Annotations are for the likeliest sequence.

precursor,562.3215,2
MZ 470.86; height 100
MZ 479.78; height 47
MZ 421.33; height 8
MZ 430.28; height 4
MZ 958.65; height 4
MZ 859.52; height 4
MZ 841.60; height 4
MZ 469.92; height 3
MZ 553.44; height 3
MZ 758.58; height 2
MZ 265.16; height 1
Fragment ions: {"265.16": "y2", "553.44": "parent-H2O²⁺", "758.58": "b5", "841.60": "b6-H2O", "859.52": "b6", "958.65": "b7"}
Matches:
  (+229.16)-GPINFTVF (confidence 90%)
Calculated mass: 1122.6276 Da
Precursor error: +0.7 ppm
Explained intensity: 9%
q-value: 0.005
Observed mass: 1122.628 Da
Cleavage: one end was not made by the enzyme

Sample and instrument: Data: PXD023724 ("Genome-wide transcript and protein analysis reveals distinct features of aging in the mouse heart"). organism=Mus musculus. Sample details: strain: Diversity Outbred; material: heart; mixed in run: 10 mice of ages 6, 12 and 18 months, both sexes. Peptides were produced with trypsin as the protease. Fragmentation: CID; instrument: Orbitrap Fusion. Fragment tolerance: 0.5 m/z.